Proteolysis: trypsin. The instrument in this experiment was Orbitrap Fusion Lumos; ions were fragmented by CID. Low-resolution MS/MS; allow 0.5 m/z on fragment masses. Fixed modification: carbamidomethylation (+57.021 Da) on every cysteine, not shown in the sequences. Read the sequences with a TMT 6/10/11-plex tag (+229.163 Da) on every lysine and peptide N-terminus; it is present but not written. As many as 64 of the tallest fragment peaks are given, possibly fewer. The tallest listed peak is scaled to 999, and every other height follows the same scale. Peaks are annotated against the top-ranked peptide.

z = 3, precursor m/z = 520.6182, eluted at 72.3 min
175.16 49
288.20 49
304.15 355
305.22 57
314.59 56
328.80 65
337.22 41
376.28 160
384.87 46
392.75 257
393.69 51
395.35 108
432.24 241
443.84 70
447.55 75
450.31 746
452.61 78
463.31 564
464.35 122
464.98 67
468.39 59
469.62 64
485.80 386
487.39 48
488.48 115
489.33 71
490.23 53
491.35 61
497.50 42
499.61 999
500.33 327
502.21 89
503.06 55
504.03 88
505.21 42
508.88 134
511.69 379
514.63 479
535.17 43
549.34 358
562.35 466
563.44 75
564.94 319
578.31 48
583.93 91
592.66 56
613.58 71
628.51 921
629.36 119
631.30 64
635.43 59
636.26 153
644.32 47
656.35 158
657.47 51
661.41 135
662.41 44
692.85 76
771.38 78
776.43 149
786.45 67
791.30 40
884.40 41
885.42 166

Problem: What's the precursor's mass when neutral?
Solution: From (m/z − 1.00728) × 3 we get 1558.833 Da.

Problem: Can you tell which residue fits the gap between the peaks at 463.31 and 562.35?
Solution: The residue matching the gap of 99.04 is valine (V), residue mass 99.07.

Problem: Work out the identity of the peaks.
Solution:
ion	m/z
y1	376.28
y2	463.31
y3	562.35
y4	661.41
y5	776.43
y8++	564.94
b2	432.24
b4	656.35
b5++	392.75
b6++	450.31
b7++	499.61
b8++	549.34
b3-NH3	502.21
b9-H2O++	583.93
precursor-H2O+++	514.63
y2 M+1	464.35
y3 M+1	563.44
b4 M+1	657.47
y4 M+1	662.41

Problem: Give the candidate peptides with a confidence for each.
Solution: SDSHQDVVSK
Posterior probability: 0.99

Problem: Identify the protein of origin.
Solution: WASH complex subunit 2 (Washc2, Q80X08), residues 1207 to 1216 (other genes whose proteins hold it: 2).